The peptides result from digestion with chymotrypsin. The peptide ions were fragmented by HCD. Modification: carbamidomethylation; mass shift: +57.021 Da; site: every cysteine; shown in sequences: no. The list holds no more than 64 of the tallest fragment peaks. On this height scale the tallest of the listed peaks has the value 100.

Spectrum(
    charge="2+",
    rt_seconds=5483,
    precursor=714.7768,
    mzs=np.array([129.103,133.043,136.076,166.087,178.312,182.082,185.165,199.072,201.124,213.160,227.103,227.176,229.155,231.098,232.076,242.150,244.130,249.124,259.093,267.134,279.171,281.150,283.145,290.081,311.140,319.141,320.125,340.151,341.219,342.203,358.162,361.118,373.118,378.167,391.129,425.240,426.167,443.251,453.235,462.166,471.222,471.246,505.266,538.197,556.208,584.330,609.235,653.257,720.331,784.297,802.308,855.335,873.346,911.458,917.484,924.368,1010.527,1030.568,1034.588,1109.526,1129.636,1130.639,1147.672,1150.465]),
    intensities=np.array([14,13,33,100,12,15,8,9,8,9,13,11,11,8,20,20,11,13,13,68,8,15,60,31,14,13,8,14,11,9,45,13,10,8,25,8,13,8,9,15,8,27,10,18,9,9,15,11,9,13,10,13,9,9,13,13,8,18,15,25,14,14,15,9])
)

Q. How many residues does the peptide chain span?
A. Its length is 12 residues.

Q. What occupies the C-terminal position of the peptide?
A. The residue is phenylalanine (F).

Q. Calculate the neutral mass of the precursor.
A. 1427.539 Da [(m/z − 1.00728) × 2].

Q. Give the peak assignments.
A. 166.087 is y1, 267.134 is y2, 283.145 is a2, 136.076 is imm. Y, 391.129 is internal CET, 538.197 is y4-H2O, 609.235 is y5-H2O, 462.166 is internal ACET, 311.140 is b2, 361.118 is internal ACE, 784.297 is b7-H2O, 426.167 is b3, 133.043 is imm. C(cam), 249.124 is y2-H2O, 855.335 is b8-H2O, 653.257 is b6-H2O, 373.118 is internal CET-H2O, 802.308 is b7, 873.346 is b8, 556.208 is y4, 378.167 is y3-H2O

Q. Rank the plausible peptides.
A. FYN(+0.98)GTSMACETF (0.98)